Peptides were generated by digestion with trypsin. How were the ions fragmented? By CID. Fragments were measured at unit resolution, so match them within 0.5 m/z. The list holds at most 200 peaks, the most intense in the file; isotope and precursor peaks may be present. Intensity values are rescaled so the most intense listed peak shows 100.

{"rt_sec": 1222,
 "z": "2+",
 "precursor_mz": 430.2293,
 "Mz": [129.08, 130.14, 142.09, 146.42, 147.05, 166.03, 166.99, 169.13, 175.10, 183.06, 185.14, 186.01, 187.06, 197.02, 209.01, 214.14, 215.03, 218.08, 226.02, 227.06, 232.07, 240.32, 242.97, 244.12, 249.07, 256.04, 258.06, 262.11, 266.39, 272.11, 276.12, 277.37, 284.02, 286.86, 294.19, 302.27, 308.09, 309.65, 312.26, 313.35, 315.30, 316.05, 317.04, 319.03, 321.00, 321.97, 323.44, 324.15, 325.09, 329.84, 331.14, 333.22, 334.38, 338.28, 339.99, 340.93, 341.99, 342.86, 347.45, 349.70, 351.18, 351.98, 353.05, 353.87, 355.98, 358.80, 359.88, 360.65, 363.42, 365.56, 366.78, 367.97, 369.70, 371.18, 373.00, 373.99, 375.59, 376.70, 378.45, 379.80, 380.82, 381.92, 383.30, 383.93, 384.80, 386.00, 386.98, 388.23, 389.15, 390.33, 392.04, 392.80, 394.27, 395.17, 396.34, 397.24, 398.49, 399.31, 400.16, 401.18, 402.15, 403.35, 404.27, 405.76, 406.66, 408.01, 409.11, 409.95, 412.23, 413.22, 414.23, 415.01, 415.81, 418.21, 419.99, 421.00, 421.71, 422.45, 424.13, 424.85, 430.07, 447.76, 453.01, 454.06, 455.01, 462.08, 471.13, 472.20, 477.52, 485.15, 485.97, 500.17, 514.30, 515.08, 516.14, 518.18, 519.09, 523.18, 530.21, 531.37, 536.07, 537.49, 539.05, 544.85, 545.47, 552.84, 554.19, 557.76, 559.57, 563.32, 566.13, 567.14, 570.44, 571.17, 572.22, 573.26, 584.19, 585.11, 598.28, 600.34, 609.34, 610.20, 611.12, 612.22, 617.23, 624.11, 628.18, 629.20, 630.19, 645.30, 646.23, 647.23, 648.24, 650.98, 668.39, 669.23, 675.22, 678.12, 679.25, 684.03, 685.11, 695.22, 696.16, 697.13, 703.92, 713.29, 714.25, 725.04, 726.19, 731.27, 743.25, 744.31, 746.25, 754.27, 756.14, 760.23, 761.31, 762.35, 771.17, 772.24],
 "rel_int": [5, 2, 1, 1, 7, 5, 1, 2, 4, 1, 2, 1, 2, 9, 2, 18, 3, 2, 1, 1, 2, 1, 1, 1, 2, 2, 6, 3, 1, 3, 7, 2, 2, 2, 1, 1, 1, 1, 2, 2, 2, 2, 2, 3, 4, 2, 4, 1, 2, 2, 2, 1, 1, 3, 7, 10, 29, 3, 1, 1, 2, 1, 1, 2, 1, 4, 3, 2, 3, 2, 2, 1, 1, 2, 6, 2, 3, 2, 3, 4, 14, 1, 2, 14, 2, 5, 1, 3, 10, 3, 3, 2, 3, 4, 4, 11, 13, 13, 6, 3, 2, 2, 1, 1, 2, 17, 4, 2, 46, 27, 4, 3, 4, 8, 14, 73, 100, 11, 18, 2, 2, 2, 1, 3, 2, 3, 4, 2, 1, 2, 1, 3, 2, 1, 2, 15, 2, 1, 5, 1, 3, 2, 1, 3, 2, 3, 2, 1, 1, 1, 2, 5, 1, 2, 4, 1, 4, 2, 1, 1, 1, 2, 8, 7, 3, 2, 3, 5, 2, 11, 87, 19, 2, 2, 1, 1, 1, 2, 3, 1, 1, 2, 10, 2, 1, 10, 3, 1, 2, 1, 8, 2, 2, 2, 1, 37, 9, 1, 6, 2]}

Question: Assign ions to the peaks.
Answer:
147.05,y1
276.12,y2
389.15,y3
518.18,y4
646.23,y5
760.23,y6
380.82,y6^2
214.14,b2
341.99,b3
471.13,b4
584.19,b5
713.29,b6
258.06,y2-H2O
371.18,y3-H2O
500.17,y4-H2O
743.25,y6-NH3
197.02,b2-NH3
325.09,b3-NH3
454.06,b4-NH3
696.16,b6-NH3
421.00,precursor-H2O^2
390.33,y3 M+1
519.09,y4 M+1
585.11,b5 M+1
647.23,y5 M+1
697.13,b6-NH3 M+1
714.25,b6 M+1
744.31,y6-NH3 M+1
761.31,y6 M+1

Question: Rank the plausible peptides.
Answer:
1. VNQELEK - 0.99